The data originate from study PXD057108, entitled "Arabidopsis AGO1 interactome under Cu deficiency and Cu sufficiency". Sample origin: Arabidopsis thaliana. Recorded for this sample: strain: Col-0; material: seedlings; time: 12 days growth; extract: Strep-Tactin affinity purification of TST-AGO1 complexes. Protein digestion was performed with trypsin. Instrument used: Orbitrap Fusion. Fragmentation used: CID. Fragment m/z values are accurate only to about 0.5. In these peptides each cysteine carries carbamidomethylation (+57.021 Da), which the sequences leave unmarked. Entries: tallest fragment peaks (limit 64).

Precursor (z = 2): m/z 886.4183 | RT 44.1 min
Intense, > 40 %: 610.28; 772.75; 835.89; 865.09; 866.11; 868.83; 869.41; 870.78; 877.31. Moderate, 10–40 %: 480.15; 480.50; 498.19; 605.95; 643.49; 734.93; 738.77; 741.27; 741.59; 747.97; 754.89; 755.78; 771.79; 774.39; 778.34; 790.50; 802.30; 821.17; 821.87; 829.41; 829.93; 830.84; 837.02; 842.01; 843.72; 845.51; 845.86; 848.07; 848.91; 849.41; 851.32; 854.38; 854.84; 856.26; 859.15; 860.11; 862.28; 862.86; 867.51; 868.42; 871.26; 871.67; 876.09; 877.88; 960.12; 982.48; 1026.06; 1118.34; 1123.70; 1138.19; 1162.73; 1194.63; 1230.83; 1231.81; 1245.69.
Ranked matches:
1. LGGGGSITM[Oxidation]DGSISNSFR, probable, 90%
Theoretical neutral mass: 1770.8207 Da | Mass error: +0.8 ppm | Intensity explained: 18% | Cleavages seen: 6 of 17 | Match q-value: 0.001
Ions assigned:
| m/z | ion |
|---|---|
| 610.28 | y5 |
| 867.51 | y8 |
| 982.48 | y9 |
| 772.75 | y15 2+ |
| 829.93 | y17 2+ |
| 643.49 | b8 |
| 790.50 | b9 |
| 1162.73 | b13 |
| 849.41 | y8-H2O |
| 877.31 | precursor-H2O 2+ |